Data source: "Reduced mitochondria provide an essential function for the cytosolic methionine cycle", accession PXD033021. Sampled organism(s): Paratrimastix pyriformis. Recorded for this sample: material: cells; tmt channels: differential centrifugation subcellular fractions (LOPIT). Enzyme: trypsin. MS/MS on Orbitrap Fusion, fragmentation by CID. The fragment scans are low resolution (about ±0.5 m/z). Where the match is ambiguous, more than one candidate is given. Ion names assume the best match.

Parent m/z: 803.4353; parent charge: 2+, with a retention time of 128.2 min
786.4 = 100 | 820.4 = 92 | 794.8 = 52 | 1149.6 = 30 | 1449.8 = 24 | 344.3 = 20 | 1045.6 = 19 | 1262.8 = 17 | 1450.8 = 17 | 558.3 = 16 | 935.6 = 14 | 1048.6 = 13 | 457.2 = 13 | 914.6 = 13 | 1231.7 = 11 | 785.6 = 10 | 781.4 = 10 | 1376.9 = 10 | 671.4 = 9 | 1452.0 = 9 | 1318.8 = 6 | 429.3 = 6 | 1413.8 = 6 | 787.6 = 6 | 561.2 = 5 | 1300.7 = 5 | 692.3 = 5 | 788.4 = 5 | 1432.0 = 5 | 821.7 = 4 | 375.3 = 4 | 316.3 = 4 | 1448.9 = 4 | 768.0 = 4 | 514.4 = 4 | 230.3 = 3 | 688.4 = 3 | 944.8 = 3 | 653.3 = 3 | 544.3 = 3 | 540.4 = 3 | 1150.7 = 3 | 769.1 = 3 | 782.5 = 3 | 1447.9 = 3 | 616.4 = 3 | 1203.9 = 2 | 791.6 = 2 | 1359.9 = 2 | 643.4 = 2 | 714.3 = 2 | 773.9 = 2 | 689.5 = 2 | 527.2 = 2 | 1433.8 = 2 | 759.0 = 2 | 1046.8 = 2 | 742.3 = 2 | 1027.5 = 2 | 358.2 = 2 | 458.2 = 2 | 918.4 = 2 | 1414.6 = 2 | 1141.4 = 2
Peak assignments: a1 (316.3), b1 (344.3), y3-NH3 (358.2), y3 (375.3), a2 (429.3), b2 (457.2), b2 M+1 (458.2), b3-H2O (540.4), y4-NH3 (544.3), b3 (558.3), y4 (561.2), a4 (643.4), b4-H2O (653.3), b4 (671.4), y5 (692.3), b5 (786.4), b5 M+1 (787.6), precursor-H2O++ (794.8), y6 (820.4), b6 (914.6), y7 (935.6), b7-H2O (1027.5), b7 (1045.6), b7 M+1 (1046.8), y8 (1048.6), y9 (1149.6), y9 M+1 (1150.7), b8 (1231.7), y10 (1262.8), b9-H2O (1300.7), b9 (1318.8), b10-H2O (1413.8), b10-H2O M+1 (1414.6), b10 (1432.0)
Likeliest peptide: [+229.1629]-NLTLDQMWSIR [99%]
Chemical formula: C68[13C]4H117N18[15N]O20S
Explained intensity: 77%
Source protein: Uncharacterized protein (PAPYR_4716, A0ABQ8UPZ4)
Taxon: Paratrimastix pyriformis
Observed mass: 1604.856 Da
Residues the ladder does not order: none